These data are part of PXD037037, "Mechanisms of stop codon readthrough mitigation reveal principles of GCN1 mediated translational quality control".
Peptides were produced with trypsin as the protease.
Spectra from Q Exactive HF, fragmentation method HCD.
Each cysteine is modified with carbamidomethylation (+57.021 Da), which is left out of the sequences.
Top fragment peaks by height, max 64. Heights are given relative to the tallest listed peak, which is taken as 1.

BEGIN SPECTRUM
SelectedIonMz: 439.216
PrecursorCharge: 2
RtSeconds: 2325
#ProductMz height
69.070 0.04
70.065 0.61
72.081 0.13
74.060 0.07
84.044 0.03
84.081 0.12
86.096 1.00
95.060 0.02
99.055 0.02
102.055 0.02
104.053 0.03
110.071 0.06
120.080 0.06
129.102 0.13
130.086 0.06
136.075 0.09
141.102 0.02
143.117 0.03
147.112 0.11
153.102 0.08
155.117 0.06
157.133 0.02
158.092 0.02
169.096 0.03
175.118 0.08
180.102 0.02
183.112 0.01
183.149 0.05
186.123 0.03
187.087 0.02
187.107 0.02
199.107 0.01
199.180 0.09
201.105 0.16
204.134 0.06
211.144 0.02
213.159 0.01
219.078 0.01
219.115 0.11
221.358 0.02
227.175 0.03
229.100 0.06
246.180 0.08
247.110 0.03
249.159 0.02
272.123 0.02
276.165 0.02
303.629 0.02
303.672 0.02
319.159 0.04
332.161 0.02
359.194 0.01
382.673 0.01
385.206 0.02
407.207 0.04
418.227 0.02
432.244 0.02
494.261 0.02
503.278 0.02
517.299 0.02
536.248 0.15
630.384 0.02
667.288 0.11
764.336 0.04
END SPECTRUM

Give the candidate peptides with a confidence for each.
IPMEMTR
Confidence in the match: 99%

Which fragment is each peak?
mz,ion
86.096,L/I immonium
70.065,P immonium
201.105,int PM-CO
536.248,y4
667.288,y5
175.118,y1
74.060,T immonium
229.100,int PM
183.149,a2
407.207,y3
764.336,y6
84.044,E-H2O immonium
104.053,M immonium
102.055,E immonium
211.144,b2
276.165,y2
158.092,y1-NH3
382.673,y6^2+

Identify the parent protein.
Large ribosomal subunit protein uL23m (MRPL23, Q16540, Homo sapiens), residues 44 to 50.